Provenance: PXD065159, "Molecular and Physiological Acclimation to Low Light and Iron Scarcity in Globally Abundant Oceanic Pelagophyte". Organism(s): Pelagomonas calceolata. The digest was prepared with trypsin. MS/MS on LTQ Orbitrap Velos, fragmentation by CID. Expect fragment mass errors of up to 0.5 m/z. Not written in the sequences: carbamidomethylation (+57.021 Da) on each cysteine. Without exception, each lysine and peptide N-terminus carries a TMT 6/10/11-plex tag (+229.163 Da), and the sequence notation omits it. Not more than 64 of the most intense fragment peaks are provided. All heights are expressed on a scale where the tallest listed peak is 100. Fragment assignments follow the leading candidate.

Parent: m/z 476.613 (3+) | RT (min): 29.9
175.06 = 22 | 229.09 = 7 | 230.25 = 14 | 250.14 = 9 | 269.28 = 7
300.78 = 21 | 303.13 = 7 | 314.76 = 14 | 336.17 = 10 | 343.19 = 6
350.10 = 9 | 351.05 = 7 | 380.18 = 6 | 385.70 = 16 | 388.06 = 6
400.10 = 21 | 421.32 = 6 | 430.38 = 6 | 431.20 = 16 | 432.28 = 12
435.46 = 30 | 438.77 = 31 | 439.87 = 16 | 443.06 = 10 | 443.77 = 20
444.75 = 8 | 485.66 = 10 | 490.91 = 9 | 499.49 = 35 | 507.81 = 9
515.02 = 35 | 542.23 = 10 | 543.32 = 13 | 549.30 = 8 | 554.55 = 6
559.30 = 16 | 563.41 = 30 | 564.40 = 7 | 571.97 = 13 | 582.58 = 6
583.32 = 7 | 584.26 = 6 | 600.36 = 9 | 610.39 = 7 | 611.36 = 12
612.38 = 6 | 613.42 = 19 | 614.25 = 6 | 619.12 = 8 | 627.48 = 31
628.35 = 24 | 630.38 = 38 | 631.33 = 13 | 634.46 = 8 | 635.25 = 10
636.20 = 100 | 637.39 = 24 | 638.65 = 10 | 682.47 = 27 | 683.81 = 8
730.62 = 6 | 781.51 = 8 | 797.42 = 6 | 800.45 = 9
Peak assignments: y1 = 175.06, y2 = 303.13, y3 = 431.20, y4 = 559.30, y5 = 630.38, y7 = 800.45, y9++ = 543.32, b1 = 343.19, b2++ = 250.14, b3++ = 314.76, b6++ = 435.46, b7++ = 499.49, b8++ = 563.41, b9++ = 627.48, y4-NH3 = 542.23, b3-H2O = 610.39, b3-NH3 = 611.36, a3 = 600.36, b3-NH3 isotope = 612.38, y5 isotope = 631.33
Interpretation: LREAVAQQQR
Estimated probability: 99%
Matched intensity: 35% | Neutral mass: 1426.817 Da